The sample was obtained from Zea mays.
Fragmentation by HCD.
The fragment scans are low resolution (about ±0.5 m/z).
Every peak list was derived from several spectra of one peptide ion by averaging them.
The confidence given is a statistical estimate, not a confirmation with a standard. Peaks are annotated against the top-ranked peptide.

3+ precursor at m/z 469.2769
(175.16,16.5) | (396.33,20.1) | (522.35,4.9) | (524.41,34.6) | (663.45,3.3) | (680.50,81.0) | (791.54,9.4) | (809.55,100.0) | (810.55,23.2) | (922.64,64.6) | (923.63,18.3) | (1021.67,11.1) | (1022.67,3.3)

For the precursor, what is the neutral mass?
1404.809 Da. Working: subtract the proton mass 1.00728 from the m/z, then multiply by 3.

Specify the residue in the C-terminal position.
R (arginine).

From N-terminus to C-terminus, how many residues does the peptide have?
13 residues in total.

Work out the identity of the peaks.
175.16	y1
396.33	y7-H2O^2
524.41	y4
663.45	y6-NH3
680.50	y6
791.54	y7-H2O
809.55	y7
810.55	y7 M+1
922.64	y8
923.63	y8 M+1
1021.67	y9
1022.67	y9 M+1

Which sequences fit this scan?
- AIEAVIEGVHVIR (0.99)

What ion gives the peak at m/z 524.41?
m/z 524.41 corresponds to y4, i.e. the last 4 residues (HVIR), charge 1+.

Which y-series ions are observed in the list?
y1, y4, y6, y7, y8 and y9.

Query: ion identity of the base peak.
Identity of m/z 809.55: y7 - the last 7 residues (EGVHVIR), charge 1+.